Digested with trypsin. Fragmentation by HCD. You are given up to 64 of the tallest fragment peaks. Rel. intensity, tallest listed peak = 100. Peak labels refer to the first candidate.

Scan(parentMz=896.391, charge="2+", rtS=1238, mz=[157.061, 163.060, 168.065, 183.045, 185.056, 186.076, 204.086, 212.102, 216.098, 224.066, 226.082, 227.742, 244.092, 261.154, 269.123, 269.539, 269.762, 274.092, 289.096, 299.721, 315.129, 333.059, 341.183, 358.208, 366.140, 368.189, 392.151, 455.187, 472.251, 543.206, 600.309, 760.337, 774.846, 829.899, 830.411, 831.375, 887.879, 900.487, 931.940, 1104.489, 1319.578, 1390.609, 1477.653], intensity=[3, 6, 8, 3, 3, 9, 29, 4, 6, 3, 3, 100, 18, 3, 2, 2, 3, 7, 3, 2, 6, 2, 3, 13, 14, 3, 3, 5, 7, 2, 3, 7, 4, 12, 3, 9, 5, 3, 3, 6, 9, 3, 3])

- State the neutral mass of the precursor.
  Neutral mass: 1790.767 Da; formula: (m/z − 1.00728) × 2.

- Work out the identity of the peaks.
  261.15 = y2+ +NK | 358.21 = y3+ +P | 472.25 = y4+ +N | 600.31 = y5+ +Q | 760.34 = y6+ +C(cam) | 831.38 = y7+ +A | 1104.49 = y9+ +C(cam)I | 1319.58 = y11+ +SQ | 1390.61 = y12+ +A | 1477.65 = y13+ +S | 774.85 = y14++ +A | 244.09 = b2+ +NE | 315.13 = b3+ +A | 341.18 = y3-NH3+ | 226.08 = b2-H2O+ | 455.19 = b5-H2O+ | 543.21 = b6-NH3+ | 216.10 = a2+ | 887.88 = precursor-NH3++

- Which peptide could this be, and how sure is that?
  NEASASQC(cam)IAC(cam)QNPNK (secure, 99%)

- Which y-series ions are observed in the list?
  y2, y3, y4, y5, y6, y7, y9, y11, y12, y13 and y14.

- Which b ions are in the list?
  b2 and b3.